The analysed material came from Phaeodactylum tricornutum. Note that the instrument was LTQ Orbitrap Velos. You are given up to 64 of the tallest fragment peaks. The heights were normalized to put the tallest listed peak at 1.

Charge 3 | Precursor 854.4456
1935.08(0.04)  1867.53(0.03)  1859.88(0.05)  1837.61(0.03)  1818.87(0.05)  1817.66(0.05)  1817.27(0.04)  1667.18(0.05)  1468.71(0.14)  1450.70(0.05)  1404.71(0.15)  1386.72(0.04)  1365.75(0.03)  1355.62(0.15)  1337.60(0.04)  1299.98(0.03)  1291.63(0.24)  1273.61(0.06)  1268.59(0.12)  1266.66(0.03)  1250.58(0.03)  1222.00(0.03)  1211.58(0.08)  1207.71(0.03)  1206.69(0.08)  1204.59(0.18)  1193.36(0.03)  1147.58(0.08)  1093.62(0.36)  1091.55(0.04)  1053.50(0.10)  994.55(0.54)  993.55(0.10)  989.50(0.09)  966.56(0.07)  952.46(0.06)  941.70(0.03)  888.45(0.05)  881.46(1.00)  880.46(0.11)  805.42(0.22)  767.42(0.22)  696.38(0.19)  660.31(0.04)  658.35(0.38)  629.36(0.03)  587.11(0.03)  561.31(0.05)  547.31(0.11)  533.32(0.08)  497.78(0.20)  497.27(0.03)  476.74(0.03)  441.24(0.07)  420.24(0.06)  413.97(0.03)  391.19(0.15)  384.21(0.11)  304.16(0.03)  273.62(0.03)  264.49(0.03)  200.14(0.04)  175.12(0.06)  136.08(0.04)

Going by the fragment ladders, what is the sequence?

The 3+ precursor ion, m/z 854.4456, has neutral mass 2560.315 Da.

y ions, from the C-terminus, starting at water plus a proton (19.018):
y1 175.12: +156.10 = R
y2 304.16: +129.04 = E
y3 391.19: +87.03 = S
y5 561.31: +170.12 = a mass that would fit A + V, or G + L/I
y6 658.35: +97.04 = P
y7 805.42: +147.07 = F
y8 952.46: +147.04 = M(+15.99)
y9 1053.50: +101.04 = T
y11 1211.58: +158.08 = a mass that would fit A + S, or G + T
y12 1268.59: +57.01 = G
y13 1355.62: +87.03 = S
y14 1468.71: +113.09 = L/I
The last y ion falls 1092.61 short of MH+, which corresponds to unidentified residues

b ions, from the N-terminus, starting at a proton (1.007):
b1 420.24: +419.23 = D with the terminal +304.21
b2 533.32: +113.08 = L/I
b3 696.38: +163.06 = Y
b4 767.42: +71.04 = A
b5 881.46: +114.04 = N
b6 994.55: +113.09 = L/I
b7 1093.62: +99.07 = V
b8 1206.69: +113.07 = L/I

That gives [+304.2054]-DLYANLVLSG{158.08}TM[+15.9949]FP{170.12}SER; these steps do not settle the rest. Leu and Ile weigh the same, so both are written L.

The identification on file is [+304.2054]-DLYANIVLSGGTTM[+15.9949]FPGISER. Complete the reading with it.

GT accounts for the 158.08 gap (calc. 158.069).
GI accounts for the 170.12 gap (calc. 170.106).
Calculated mass 2560.315 Da; observed 2560.315 Da.

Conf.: 99%
Fragment matches: 175.12 y(1), 304.16 y(2), 391.19 y(3), 561.31 y(5), 658.35 y(6), 805.42 y(7), 952.46 y(8), 1053.50 y(9), 1211.58 y(11), 1268.59 y(12), 1355.62 y(13), 1468.71 y(14), 420.24 b(1), 533.32 b(2), 696.38 b(3), 767.42 b(4), 881.46 b(5), 994.55 b(6), 1093.62 b(7), 1206.69 b(8), 888.45 y(8)-CH4SO, 989.50 y(9)-CH4SO, 1147.58 y(11)-CH4SO, 1204.59 y(12)-CH4SO, 1250.58 y(12)-H2O, 1291.63 y(13)-CH4SO, 1337.60 y(13)-H2O, 1404.71 y(14)-CH4SO, 1450.70 y(14)-H2O, 966.56 a(6), 136.08 Y immonium, 1207.71 b(8) isotope